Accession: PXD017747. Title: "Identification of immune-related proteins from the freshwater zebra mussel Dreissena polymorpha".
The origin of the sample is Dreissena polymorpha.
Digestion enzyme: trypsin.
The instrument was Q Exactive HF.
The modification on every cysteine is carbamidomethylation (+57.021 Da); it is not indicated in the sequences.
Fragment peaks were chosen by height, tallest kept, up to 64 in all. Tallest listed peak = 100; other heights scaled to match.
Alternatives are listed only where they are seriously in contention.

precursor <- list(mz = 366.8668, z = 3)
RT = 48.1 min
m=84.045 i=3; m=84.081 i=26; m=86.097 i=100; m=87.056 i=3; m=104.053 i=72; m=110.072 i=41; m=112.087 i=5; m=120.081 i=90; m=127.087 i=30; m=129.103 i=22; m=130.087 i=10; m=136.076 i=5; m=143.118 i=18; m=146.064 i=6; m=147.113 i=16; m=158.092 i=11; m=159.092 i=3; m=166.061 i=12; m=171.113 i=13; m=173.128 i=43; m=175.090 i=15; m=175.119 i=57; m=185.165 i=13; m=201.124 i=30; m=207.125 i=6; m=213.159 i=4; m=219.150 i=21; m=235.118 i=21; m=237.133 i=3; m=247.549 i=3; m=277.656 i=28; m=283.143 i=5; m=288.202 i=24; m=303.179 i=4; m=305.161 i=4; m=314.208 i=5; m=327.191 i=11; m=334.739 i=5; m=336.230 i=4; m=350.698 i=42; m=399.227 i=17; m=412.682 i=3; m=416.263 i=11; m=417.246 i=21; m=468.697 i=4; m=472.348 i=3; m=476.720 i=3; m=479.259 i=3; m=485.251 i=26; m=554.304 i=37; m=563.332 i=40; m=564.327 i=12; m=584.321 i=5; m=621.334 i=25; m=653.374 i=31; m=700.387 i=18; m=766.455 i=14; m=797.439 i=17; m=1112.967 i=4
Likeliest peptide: VAMPHFLQR (0.99)
Mods: none | Chemical formula: C50H79N15O11S | Error: -1.7 ppm | Matched intensity: 52% | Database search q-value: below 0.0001 | Protein match: Ras GTPase-activating protein nGAP (DPMN_151703, A0A9D4FFV1) | Residues: 376-384 | Precursor neutral mass: 1097.579 Da | Order not shown by the fragments: V1-A2
Fragment ions:
| m/z | ion |
|---|---|
| 86.097 | immonium L/I |
| 120.081 | immonium F |
| 104.053 | immonium M |
| 175.119 | y1 |
| 350.698 | y5++ |
| 110.072 | immonium H |
| 563.332 | y4 |
| 235.118 | PH internal |
| 700.387 | y5 |
| 143.118 | a2 |
| 797.439 | y6 |
| 399.227 | y6++ |
| 171.113 | b2 |
| 158.092 | y1-NH3 |
| 416.263 | y3 |
| 207.125 | PH-CO internal |
| 112.087 | immonium R-NH3 |
| 303.179 | y2 |
| 84.045 | immonium Q-NH3 |